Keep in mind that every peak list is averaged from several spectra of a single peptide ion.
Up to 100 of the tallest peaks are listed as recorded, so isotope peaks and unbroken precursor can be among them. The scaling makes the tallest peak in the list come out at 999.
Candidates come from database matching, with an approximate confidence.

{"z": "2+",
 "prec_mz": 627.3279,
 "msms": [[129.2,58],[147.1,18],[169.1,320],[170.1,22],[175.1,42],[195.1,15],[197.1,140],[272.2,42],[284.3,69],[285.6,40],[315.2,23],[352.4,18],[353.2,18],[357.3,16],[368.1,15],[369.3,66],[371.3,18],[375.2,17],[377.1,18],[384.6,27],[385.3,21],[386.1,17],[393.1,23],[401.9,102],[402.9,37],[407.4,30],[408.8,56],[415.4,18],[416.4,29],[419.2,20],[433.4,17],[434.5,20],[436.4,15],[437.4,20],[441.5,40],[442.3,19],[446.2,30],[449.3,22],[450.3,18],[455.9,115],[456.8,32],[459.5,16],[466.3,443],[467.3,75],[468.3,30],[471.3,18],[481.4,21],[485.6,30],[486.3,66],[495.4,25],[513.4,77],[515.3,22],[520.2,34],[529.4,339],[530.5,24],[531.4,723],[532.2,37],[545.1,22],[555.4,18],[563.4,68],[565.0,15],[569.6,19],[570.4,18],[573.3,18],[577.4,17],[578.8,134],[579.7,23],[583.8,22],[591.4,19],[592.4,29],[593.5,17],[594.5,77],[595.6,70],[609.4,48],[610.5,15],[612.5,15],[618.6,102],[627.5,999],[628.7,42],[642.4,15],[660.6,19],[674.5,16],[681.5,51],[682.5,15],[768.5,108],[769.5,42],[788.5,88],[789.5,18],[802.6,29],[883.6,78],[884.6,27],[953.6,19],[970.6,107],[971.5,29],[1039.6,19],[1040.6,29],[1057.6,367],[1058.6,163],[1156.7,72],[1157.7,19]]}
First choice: PVSSDSSKPPPR
P(correct): 99%
Chemical formula: C53H88N16O19
Intensity explained: 58%
Backbone bonds with an ion: 10 of 11
Identified fragments: 169.1: a2; 197.1: b2; 272.2: y2; 284.3: b3; 353.2: b4-H2O; 369.3: y3; 371.3: b4; 466.3: y4; 467.3: y4 13C; 486.3: b5; 529.4: y10^2+; 531.4: b11-H2O^2+; 555.4: b6-H2O; 573.3: b6; 577.4: y5-NH3; 578.8: y11^2+; 594.5: y5; 618.6: precursor-H2O^2+; 642.4: b7-H2O; 681.5: y6; 682.5: y6 13C; 768.5: y7; 769.5: y7 13C; 788.5: b8; 789.5: b8 13C; 883.6: y8; 884.6: y8 13C; 970.6: y9; 971.5: y9 13C; 1039.6: y10-H2O; 1040.6: y10-NH3; 1057.6: y10; 1058.6: y10 13C; 1156.7: y11; 1157.7: y11 13C

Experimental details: Origin (species): Zea mays. The fragmentation method was HCD. Low-resolution MS/MS; allow 0.5 m/z on fragment masses.